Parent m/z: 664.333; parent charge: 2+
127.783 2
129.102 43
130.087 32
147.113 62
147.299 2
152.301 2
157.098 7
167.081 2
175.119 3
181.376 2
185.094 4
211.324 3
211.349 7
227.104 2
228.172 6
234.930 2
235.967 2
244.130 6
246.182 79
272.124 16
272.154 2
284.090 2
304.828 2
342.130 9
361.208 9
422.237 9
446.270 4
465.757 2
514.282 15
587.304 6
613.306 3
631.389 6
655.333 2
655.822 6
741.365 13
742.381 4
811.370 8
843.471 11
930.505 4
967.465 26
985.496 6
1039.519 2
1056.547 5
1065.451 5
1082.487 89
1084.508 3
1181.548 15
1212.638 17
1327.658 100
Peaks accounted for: y1 at 147.113; y2 at 246.182; y3 at 361.208; y5 at 587.304; y9 at 1056.547; y11 at 1212.638; b3 at 272.124; b6 at 613.306; b7 at 741.365; b9 at 967.465; b10 at 1082.487; b11 at 1181.548; y1-H2O at 129.102; y1-NH3 at 130.087; y2-H2O at 228.172; y9-NH3 at 1039.519; a3 at 244.130; parent-H2O^2 at 655.333; parent-NH3^2 at 655.822; parent at 1327.658; internal-GV at 157.098; internal-PE at 227.104; internal-PED at 342.130
Best match: DGVANRQPEDVK
Probability correct: 0.99
Modified residues: none; Molecular formula: C54H90N18O21; Calculated monoisotopic mass: 1326.6528 Da; Explained intensity: 83%; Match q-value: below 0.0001; Species: Bacillus subtilis; Precursor neutral mass: 1326.651 Da; Residues the ladder does not order: G2-V3, A4-R6, P8-E9

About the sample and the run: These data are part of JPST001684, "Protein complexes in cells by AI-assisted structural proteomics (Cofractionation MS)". Sample species: Bacillus subtilis subsp. subtilis str. 168. Recorded for this sample: strain: 168. Protein cleavage by trypsin. These spectra were measured on Q Exactive.